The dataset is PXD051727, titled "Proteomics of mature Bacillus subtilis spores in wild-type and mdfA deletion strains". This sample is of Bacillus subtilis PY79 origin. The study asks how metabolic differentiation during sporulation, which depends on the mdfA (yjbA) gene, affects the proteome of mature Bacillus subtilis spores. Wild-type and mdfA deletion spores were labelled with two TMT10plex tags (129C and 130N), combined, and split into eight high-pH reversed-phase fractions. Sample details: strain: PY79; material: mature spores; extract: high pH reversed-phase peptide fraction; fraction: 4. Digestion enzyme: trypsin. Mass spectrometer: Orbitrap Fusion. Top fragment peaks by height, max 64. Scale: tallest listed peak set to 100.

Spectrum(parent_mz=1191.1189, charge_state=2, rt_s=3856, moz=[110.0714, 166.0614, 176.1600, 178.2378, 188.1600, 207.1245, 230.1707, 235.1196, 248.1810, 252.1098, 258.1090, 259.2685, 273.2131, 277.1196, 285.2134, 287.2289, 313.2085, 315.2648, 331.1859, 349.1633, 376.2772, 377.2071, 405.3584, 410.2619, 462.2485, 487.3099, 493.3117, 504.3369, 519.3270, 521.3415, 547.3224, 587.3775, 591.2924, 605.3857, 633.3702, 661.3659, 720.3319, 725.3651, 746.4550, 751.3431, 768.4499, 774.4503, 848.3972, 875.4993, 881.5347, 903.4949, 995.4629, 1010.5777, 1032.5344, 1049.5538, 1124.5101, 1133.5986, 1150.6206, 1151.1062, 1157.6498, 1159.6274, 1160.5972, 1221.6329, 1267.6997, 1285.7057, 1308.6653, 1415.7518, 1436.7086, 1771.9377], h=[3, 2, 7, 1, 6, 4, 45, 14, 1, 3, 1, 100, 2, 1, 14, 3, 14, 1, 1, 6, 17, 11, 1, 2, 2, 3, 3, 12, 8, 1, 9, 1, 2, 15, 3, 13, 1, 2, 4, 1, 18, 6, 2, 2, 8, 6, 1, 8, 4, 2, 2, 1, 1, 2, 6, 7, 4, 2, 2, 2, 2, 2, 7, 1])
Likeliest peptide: (tmt)-M(ox)PHNLEEQFEIYTQK(tmt)
Match confidence: firm, 99%
Modified residues: a TMT 6/10/11-plex tag on the N-terminus, oxidation on M1 and a TMT 6/10/11-plex tag on K15
Molecular formula: C101[13C]8H167N23[15N]2O32S
Share of listed intensity explained: 49%
Bond coverage: 10 of 14
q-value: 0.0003
Protein match: Pyruvate dehydrogenase E1 component subunit alpha (pdhA, P21881)
Precursor neutral mass: 2380.223 Da
Residues the ladder does not order: P2-N4, L5-E7
Explained peaks: 376.28 = y1; 504.34 = y2; 605.39 = y3; 768.45 = y4; 881.53 = y5; 1010.58 = y6; 1157.65 = y7; 1285.71 = y8; 377.21 = b1; 725.37 = b4; 487.31 = y2-NH3; 587.38 = y3-H2O; 1267.70 = y8-H2O; 410.26 = b2-CH4SO; 547.32 = b3-CH4SO; 661.37 = b4-CH4SO; 774.45 = b5-CH4SO; 903.49 = b6-CH4SO; 1032.53 = b7-CH4SO; 1160.60 = b8-CH4SO; 1436.71 = b10-CH4SO; 349.16 = int. PHN; 462.25 = int. PHNL; 591.29 = int. PHNLE; 720.33 = int. PHNLEE; 110.07 = Imm-H; 230.17 = intact tag